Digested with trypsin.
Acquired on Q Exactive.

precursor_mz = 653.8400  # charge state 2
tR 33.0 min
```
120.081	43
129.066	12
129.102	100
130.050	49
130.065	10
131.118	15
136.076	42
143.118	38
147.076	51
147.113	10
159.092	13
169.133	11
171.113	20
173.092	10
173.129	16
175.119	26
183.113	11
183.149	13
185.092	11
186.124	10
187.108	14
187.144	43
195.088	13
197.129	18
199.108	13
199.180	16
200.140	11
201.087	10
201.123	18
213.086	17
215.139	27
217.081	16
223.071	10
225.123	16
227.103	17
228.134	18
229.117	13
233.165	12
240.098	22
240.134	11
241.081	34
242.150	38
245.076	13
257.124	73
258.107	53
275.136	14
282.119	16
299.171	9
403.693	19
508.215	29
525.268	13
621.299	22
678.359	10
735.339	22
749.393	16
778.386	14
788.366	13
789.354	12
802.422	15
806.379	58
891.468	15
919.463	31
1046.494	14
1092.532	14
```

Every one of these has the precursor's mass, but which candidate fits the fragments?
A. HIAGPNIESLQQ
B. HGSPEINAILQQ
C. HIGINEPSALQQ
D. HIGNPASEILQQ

Best fit: B

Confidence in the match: secure
Explained peaks: y1 at 147.076; y2 at 275.136; b2 at 195.088; b3 at 282.119; b5 at 508.215; b6 at 621.299; b7 at 735.339; b8 at 806.379; b8++ at 403.693; b9 at 919.463; y1-H2O at 129.066; y1-NH3 at 130.050; y2-H2O at 257.124; y2-NH3 at 258.107; b8-H2O at 788.366; b8-NH3 at 789.354; a8 at 778.386; a9 at 891.468; internal-INA at 299.171; internal-PEINA at 525.268